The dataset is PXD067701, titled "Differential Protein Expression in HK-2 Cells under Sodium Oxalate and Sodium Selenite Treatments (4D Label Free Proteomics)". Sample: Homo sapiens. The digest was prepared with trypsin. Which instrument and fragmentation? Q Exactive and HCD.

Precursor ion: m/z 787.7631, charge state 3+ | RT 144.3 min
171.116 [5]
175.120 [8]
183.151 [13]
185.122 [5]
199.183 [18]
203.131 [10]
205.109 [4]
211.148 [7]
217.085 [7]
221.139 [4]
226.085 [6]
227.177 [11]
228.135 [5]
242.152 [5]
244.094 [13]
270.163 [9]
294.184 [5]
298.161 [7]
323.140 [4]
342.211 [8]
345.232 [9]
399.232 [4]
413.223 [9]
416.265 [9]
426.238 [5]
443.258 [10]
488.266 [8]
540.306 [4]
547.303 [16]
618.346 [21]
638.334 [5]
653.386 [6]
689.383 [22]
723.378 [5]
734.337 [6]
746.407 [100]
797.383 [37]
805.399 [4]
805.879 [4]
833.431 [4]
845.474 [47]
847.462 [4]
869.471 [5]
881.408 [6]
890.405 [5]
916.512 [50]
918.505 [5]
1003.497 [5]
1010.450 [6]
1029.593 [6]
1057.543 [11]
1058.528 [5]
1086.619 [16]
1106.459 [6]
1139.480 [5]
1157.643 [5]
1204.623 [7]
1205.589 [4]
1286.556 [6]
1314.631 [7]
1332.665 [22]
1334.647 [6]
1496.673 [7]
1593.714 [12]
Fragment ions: 175.120 [y1+], 345.232 [y3+], 416.265 [y4+], 547.303 [y5+], 618.346 [y6+], 689.383 [y7+], 746.407 [y8+], 845.474 [y9+], 916.512 [y10+], 1029.593 [y11+], 1086.619 [y12+], 1157.643 [y13+], 227.177 [b2+], 443.258 [b4+], 540.306 [b5+], 653.386 [b6+], 869.471 [b8+], 1057.543 [b10+], 1332.665 [b13+], 199.183 [a2+], 171.116 [internal-GI], 217.085 [internal-DT], 228.135 [internal-AVG], 242.152 [internal-AGI]
Call: IIDTPISEMGFAGIAVGAAMAGLR
Chance of being right: 0.90
Chemical formula: C104H173N27O31S2
Calculated monoisotopic mass: 2360.2232 Da
Precursor mass error: +18.7 ppm
Cleavages seen: 18 of 23
Order not fixed by the main ion series: D3-T4, S7-E8, M9-G10, G22-L23